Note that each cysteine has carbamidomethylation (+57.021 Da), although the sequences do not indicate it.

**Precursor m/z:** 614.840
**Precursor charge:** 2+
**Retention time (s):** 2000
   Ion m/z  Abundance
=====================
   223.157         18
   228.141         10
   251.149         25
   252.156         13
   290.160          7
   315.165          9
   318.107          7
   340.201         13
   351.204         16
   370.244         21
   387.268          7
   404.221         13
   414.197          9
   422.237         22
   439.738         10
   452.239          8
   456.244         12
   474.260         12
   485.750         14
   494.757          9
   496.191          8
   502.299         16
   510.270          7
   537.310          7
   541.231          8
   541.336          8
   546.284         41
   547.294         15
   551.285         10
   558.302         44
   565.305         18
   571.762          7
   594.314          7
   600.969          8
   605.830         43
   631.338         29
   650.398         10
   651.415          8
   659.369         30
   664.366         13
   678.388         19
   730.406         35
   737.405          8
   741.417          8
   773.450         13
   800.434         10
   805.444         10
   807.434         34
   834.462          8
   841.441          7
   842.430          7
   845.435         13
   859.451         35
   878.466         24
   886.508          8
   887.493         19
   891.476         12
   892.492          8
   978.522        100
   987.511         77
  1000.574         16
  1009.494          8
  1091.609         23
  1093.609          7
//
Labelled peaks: 351.204 (y3 +FGK), 422.237 (y4 +A), 551.285 (y5 +E), 664.366 (y6 +L), 834.462 (y8 +GI), 978.522 (y10 +SG), 1091.609 (y11 +L), 251.149 (b2 +HL), 565.305 (b6), 678.388 (b7 +L), 807.434 (b8 +E), 404.221 (b8²⁺), 878.466 (b9 +A), 439.738 (b9²⁺), 537.310 (y11-H2O²⁺), 547.294 (b6-H2O), 223.157 (a2), 650.398 (a7), 605.830 (prec-H2O²⁺), 315.165 (int(LSGG))
Top hit: HLSGGILEAFGK
Estimated confidence: 90%
Alternatives: n/a
Mods: none
Chemical formula: C56H89N15O16
Monoisotopic mass: 1227.6612 Da
Matched intensity: 40%
Precursor neutral mass: 1227.665 Da
Residues the ladder does not order: S3-G4, G5-I6, F10-K12

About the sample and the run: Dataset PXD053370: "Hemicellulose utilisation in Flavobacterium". The analysed material came from Flavobacterium sp. F52. Conditions of this sample: material: whole cells; medium: minimal A medium with glucose. Enzymatic digestion was performed using trypsin. Instrument: Orbitrap Fusion.